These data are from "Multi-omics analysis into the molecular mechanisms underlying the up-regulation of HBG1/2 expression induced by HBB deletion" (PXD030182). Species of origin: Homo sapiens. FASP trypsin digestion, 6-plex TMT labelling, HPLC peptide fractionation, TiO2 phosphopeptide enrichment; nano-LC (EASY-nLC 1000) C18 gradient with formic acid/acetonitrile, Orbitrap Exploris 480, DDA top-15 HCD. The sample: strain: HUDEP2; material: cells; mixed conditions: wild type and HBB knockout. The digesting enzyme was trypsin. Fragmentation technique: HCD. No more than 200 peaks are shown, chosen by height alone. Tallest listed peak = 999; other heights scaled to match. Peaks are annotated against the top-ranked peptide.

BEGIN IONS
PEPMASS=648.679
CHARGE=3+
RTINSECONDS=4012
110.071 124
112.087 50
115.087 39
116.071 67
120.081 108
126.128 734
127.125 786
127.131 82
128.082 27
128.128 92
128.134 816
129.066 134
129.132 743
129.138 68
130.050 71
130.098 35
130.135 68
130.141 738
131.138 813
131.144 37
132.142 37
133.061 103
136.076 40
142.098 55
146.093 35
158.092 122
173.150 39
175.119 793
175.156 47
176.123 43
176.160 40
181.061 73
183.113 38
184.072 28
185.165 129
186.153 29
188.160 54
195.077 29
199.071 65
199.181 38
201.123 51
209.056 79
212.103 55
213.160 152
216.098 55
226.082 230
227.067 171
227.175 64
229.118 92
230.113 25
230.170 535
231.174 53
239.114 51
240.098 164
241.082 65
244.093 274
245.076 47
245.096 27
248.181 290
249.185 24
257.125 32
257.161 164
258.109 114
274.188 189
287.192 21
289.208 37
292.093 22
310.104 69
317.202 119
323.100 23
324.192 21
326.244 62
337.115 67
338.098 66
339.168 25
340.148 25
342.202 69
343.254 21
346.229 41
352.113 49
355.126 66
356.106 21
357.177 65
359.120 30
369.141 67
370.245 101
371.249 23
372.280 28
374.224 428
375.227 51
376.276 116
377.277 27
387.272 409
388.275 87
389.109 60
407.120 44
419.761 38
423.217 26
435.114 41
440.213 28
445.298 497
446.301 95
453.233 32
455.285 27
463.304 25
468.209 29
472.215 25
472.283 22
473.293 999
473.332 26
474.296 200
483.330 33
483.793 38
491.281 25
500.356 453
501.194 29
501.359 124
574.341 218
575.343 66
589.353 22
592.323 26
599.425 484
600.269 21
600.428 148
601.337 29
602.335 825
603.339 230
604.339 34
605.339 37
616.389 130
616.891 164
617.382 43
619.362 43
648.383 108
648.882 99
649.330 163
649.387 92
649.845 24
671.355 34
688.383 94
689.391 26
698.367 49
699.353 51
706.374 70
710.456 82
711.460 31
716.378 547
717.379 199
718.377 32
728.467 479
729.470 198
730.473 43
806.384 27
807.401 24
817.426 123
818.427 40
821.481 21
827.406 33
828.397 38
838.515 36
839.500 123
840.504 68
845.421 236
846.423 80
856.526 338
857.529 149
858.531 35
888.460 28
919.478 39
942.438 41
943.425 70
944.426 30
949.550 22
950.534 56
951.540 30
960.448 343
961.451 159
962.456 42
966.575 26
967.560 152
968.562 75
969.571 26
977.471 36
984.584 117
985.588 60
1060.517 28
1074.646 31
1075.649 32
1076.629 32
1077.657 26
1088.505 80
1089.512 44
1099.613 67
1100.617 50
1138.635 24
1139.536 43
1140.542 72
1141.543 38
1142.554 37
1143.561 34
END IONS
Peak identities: immonium R-NH3 = 112.09; reporter = 126.13; reporter = 127.13; reporter = 127.13; reporter = 128.13; reporter = 128.13; reporter = 129.13; reporter = 129.14; reporter = 130.14; reporter = 130.14; reporter = 131.14; reporter = 131.14; reporter M+1 = 132.14; y1-NH3 = 158.09; y1 = 175.12; y1 M+1 = 176.12; int VI-CO = 185.17; int IL-CO = 199.18; int VE-CO = 201.12; int VI = 213.16; int EN-CO = 216.10; int EN-H2O = 226.08; int ED-H2O = 227.07; int IL = 227.18; int VE = 229.12; int QE-CO = 230.11; cleaved tag = 230.17; cleaved tag M+1 = 231.17; int QE-H2O = 240.10; int EN = 244.09; int ED = 245.08; int EN M+1 = 245.10; int QQ = 257.13; y2-NH3 = 257.16; int QE = 258.11; y2 = 274.19; a1 = 289.21; b1 = 317.20; int EVI-H2O = 324.19; int VIL = 326.24; int QEV-H2O = 339.17; int EVI = 342.20; a2 = 346.23; int QEV = 357.18; int NED = 359.12; y3-NH3 = 370.25; y3-NH3 M+1 = 371.25; b2 = 374.22; b2 M+1 = 375.23; y3 = 387.27; y3 M+1 = 388.28; y7-H2O++ = 419.76; a3 = 445.30; a3 M+1 = 446.30; b3-H2O = 455.29; b3 = 473.29; b3 M+1 = 474.30; y4-NH3 = 483.33; y8-H2O++ = 483.79; y4 = 500.36; int EDQQ = 501.19; y4 M+1 = 501.36; a4 = 574.34; a4 M+1 = 575.34; y5 = 599.43; y5 M+1 = 600.43; b4 = 602.34; b4 M+1 = 603.34; b4 M+2 = 604.34; a5 = 688.38; a5 M+1 = 689.39; b5-H2O = 698.37; b5-NH3 = 699.35; y6-H2O = 710.46; y6-H2O M+1 = 711.46; b5 = 716.38; b5 M+1 = 717.38; b5 M+2 = 718.38; y6 = 728.47; y6 M+1 = 729.47; y6 M+2 = 730.47; a6 = 817.43; a6 M+1 = 818.43; b6-H2O = 827.41; b6-NH3 = 828.40; y7-H2O = 838.52; y7-NH3 = 839.50; y7-NH3 M+1 = 840.50; b6 = 845.42; b6 M+1 = 846.42; y7 = 856.53; y7 M+1 = 857.53; y7 M+2 = 858.53; b7-H2O = 942.44; b7-NH3 = 943.43; b7-NH3 M+1 = 944.43; b7 = 960.45; b7 M+1 = 961.45; b7 M+2 = 962.46; y8-H2O = 966.58; y8-NH3 = 967.56; y8-NH3 M+1 = 968.56; y8-NH3 M+2 = 969.57; y8 = 984.58; y8 M+1 = 985.59; a8 = 1060.52; b8 = 1088.51; b8 M+1 = 1089.51; y9 = 1099.61; y9 M+1 = 1100.62
Putative IDs:
  (tmt)-SGVENEDQQEVILVR [confident]
Modifications: a TMT 6/10/11-plex tag on the N-terminus | Elemental formula: C79[13C]4H139N22[15N]O30 | Calculated mass: 1943.0163 Da | Bonds covered: 14 of 14 | Source protein: CWF19-like protein 2 (CWF19L2, Q2TBE0) | Location: 536-550 | Organism: Homo sapiens | Measured neutral mass: 1943.015 Da